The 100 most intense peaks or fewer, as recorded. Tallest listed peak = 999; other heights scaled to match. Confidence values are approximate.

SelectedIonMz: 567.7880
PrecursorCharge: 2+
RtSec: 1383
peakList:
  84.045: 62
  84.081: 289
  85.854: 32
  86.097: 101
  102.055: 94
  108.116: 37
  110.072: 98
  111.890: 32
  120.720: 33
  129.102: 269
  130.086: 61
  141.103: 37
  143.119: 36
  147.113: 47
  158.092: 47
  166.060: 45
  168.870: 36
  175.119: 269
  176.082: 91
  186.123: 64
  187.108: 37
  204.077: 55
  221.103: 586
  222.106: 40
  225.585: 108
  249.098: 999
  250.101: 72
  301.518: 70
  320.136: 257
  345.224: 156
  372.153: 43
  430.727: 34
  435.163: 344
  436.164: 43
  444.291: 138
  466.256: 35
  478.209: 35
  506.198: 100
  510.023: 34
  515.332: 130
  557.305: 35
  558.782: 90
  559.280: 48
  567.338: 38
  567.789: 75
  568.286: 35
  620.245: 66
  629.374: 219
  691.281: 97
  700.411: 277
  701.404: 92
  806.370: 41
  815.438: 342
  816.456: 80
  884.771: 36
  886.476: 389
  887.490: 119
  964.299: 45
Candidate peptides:
1. [Gln->pyro-Glu]-QHADANAVAVR, 0.99
Modified residues: cyclisation to pyroglutamate on the N-terminus
Molecular formula: C47H75N17O16
Mass error: +3.2 ppm
Matched intensity: 70%
Bond coverage: 8 of 10
Order not fixed by the main ion series: Q1-H2, A9-V10
Labelled peaks:
y1 175.12
y3 345.22
y4 444.29
y5 515.33
y6 629.37
y7 700.41
y8 815.44
y9 886.48
b2 249.10
b3 320.14
b4 435.16
b5 506.20
b6 620.25
b7 691.28
y1-NH3 158.09
a1 84.05
a2 221.10
a5 478.21
p-H2O^2 558.78
p^2 567.79
int. ADAN 372.15
immonium H 110.07
a2 iso1 222.11
b2 iso1 250.10
b4 iso1 436.16
p-H2O^2 iso1 559.28
p^2 iso1 568.29

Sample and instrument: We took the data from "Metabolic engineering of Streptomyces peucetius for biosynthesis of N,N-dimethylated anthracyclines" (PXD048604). The biological material was derived from Streptomyces peucetius subsp. caesius. Proteolytic enzyme: trypsin. The mass spectrometer used was Q Exactive HF, with HCD as the fragmentation method.